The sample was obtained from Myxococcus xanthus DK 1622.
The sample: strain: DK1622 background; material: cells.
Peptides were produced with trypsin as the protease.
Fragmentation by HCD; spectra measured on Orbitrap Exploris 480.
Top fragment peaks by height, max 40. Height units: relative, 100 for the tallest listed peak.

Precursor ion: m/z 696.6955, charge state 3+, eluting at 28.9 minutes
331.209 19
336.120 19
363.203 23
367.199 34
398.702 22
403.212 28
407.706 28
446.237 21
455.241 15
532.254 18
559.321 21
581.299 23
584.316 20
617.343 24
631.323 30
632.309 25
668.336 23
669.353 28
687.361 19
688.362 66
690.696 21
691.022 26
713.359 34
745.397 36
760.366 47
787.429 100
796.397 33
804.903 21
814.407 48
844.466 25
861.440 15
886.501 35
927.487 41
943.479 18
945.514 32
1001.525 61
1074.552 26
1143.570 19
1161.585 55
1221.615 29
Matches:
1) ARDIQETLSETVQHIYGK [0.99]
Mods: none | Calculated mass: 2087.0647 Da | Intensity explained: 54% | Source protein: NAD dependent epimerase/dehydratase family protein (MXAN_1527, Q1DC44) | Observed mass: 2087.065 Da | Order taken from the database: A1-Q5, Y16-K18
Matched peaks:
- y3, 367.199
- b7-H2O²⁺, 398.702
- b7²⁺, 407.706
- b8-H2O²⁺, 455.241
- y10²⁺, 581.299
- b5, 584.316
- y5, 617.343
- y12²⁺, 688.362
- parent-H2O³⁺, 690.696
- parent-NH3³⁺, 691.022
- b6, 713.359
- y6, 745.397
- b7-H2O, 796.397
- b14²⁺, 804.903
- b7, 814.407
- y7, 844.466
- b15²⁺, 861.440
- b8, 927.487
- y8, 945.514
- y9, 1074.552
- b10, 1143.570
- y10, 1161.585
Probably co-isolated: EAVQQLMQDGDIEVEPMR (3+, m/z 696.66): y3 403.212, y4 532.254, y5 631.323, b6 669.353, y6 760.366